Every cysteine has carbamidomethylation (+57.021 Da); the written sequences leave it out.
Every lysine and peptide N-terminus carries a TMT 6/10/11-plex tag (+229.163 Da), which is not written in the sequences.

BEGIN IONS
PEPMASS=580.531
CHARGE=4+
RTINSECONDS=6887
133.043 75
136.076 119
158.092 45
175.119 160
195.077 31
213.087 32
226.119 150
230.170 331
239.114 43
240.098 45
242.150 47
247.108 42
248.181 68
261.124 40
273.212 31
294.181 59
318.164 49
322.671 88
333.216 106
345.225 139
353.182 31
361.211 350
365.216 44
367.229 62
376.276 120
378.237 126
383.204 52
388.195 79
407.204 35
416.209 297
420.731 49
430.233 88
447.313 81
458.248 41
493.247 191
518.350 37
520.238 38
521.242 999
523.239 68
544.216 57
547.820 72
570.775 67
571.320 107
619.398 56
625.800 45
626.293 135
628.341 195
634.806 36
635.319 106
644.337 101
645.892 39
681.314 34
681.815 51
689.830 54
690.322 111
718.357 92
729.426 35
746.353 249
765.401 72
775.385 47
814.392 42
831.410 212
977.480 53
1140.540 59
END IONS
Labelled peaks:
ion	m/z
y1 +R	175.119
y3 +GL	345.225
y5 +PE	571.320
y6 +G	628.341
y7 +H	765.401
y7 2+	383.204
b1 +M	361.211
b2 +C	521.242
b4 +PQ	746.353
y1-NH3	158.092
y9-CH4SO	977.480
y10-CH4SO	1140.540
a1	333.216
a2	493.247
a4	718.357
internal-PQ	226.119
internal-QL	242.150
imm C(cam)	133.043
imm Y	136.076
whole tag	230.170
ID: MCPQLQQYEM(ox)HGPEGLR
Confidence: 90%
Mods: oxidation on M10
Monoisotopic mass: 2318.0809 Da
Explained intensity: 54%
Organism: Homo sapiens
Residues the ladder does not order: P3-Q4, L5-M10, P13-E14, G15-L16

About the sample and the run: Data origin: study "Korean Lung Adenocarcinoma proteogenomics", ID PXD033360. Sampled organism(s): Homo sapiens. Sample conditions: material: lung tissue; clinical group: never-smoker lung adenocarcinoma without EGFR or ALK alteration; extract: tryptic peptides, high-pH reversed-phase fraction, global proteome; fraction: 15. The proteins had been digested by trypsin. The instrument in this experiment was Q Exactive; ions were fragmented by HCD.